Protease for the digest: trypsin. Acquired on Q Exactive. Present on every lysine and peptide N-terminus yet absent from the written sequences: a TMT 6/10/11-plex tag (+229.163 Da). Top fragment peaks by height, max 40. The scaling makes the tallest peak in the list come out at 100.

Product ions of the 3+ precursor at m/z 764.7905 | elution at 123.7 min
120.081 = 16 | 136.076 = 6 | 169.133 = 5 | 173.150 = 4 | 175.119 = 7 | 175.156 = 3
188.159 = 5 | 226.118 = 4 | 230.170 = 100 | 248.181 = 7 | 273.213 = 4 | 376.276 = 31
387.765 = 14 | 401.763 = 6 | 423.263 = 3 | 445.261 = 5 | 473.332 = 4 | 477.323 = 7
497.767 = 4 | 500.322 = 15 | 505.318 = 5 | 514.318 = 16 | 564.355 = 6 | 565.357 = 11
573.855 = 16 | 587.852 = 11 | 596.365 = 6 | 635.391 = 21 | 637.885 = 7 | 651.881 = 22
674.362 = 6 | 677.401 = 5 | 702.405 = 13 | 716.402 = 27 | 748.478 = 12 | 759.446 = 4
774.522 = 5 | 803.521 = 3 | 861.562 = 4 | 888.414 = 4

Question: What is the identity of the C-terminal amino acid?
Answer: That is lysine (K).

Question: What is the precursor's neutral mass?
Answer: 2291.350 Da, which is the difference m/z − 1.00728 multiplied by 3.

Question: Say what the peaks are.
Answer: intact tag (230.170) | y1 (376.276) | b8 2+ (716.402) | b7 2+ (651.881) | y4 (635.391) | b5 2+ (514.318) | imm F (120.081) | y5 (748.478) | b6 2+ (587.852) | y2 (477.323) | b3 2+ (401.763) | y3 (564.355) | a3 (774.522) | b5-H2O 2+ (505.318) | b2 (445.261) | y6 (861.562) | int(PQ) (226.118)

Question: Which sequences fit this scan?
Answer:
1. TNKPQFQEIIASTK, probability 99%